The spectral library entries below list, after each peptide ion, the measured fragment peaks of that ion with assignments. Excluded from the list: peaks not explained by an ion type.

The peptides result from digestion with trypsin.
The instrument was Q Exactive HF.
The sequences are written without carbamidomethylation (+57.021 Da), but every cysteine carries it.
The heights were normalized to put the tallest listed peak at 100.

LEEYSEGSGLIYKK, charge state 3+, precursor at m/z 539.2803
1. [129.102,83] (y(1)-H2O+)
2. [136.076,100] (immonium Y)
3. [147.113,19] (y(1)+)
4. [215.139,81] (a(2)+)
5. [243.134,47] (b(2)+)
6. [438.271,30] (y(3)+)
7. [622.830,21] (y(11)++)
8. [678.344,23] (y(12)-H2O++)
9. [687.352,21] (y(12)++)
10. [751.871,24] (y(13)++)
11. [865.513,39] (y(8)+)
12. [994.558,20] (y(9)+)
13. [1081.591,24] (y(10)+)
Match confidence: secure, 99%